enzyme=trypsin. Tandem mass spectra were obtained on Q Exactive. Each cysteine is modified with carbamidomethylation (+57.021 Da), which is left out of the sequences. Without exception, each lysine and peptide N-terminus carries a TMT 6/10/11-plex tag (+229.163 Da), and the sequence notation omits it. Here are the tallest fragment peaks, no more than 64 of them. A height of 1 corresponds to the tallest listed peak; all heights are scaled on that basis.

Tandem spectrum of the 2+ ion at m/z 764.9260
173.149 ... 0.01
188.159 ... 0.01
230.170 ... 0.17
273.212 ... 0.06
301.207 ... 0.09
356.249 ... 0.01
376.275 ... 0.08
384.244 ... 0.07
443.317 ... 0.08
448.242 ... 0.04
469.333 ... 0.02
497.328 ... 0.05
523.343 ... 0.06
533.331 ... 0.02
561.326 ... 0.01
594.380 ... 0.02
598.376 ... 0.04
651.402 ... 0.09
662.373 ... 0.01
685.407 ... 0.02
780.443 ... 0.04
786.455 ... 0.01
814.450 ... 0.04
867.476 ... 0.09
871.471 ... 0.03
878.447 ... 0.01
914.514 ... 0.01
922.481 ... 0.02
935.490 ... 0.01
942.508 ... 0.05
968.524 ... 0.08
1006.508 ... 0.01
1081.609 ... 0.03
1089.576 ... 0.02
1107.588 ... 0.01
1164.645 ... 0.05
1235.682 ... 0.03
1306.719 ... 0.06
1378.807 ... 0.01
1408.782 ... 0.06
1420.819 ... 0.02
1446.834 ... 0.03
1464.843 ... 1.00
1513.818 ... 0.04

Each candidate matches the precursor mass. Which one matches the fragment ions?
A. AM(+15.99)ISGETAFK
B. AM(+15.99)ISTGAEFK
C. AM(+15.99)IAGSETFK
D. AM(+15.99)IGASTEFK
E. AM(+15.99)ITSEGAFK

The answer is E, AM(+15.99)ITSEGAFK. Matching b and y ions: 9 for A, 9 for B, 8 for C, 8 for D and 14 for E.

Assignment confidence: almost certain
Labelled peaks: whole tag 230.17, y4 651.40, y6 867.48, b1 301.21, y7 968.52, y1 376.28, b2-64 384.24, y2 523.34, a1 273.21, y9-64 1164.65, b3-64 497.33, b8-64 942.51, b6-64 814.45, b2 448.24, y5 780.44, b4-64 598.38, y8 1081.61, b7-64 871.47, b9-64 1089.58, y3 594.38, b5-64 685.41, a3 533.33, b3 561.33, b8 1006.51, b4 662.37, b6 878.45